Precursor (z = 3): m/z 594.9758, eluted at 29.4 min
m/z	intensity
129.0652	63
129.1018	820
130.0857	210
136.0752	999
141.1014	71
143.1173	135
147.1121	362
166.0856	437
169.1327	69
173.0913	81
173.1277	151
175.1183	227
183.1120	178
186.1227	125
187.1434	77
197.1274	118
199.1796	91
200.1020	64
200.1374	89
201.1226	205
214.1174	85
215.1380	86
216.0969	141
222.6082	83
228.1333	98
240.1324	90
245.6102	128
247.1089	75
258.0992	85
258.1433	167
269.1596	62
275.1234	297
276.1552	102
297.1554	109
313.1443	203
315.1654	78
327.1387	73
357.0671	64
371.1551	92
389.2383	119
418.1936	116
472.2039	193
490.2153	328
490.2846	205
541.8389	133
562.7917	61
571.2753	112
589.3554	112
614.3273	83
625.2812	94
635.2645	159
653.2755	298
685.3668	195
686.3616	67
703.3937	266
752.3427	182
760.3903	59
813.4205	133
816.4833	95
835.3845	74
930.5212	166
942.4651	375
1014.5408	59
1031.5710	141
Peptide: HHNTYVTNLNVTLEK
Probability: 0.99
Next best: none in contention
Calculated mass: 1781.9060 Da
Error: -0.3 ppm
Bonds covered: 12 of 14
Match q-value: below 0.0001
Species: Phaeodactylum tricornutum
Ions assigned: 129.1018 is y_1-H2O; 130.0857 is y_1-NH3; 136.0752 is imm Y; 147.1121 is y_1; 173.1277 is int VT-CO; 183.1120 is int VT-H2O; 186.1227 is int NV-CO; 187.1434 is int TL-CO; 197.1274 is int TL-H2O; 200.1374 is int NL-CO; 201.1226 is int VT; 214.1174 is int NV; 215.1380 is int TL; 216.0969 is int NT; 228.1333 is int NL; 245.6102 is b_4^2; 258.1433 is y_2-H2O; 275.1234 is b_2; 276.1552 is y_2; 297.1554 is int VTN-H2O; 315.1654 is int VTN; 327.1387 is b_5^2; 371.1551 is b_3-H2O; 389.2383 is y_3; 418.1936 is b_7-H2O^2; 472.2039 is b_4-H2O; 490.2153 is b_4; 490.2846 is y_4; 589.3554 is y_5; 625.2812 is a_5; 635.2645 is b_5-H2O; 653.2755 is b_5; 686.3616 is y_6-NH3; 703.3937 is y_6; 752.3427 is b_6; 816.4833 is y_7; 835.3845 is b_7-H2O; 930.5212 is y_8; 1014.5408 is y_9-NH3; 1031.5710 is y_9

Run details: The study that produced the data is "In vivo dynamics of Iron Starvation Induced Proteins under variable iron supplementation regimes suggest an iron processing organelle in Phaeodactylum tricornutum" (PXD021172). Source organism: Phaeodactylum tricornutum. Digestion enzyme: trypsin. The spectra were recorded on Q Exactive Plus.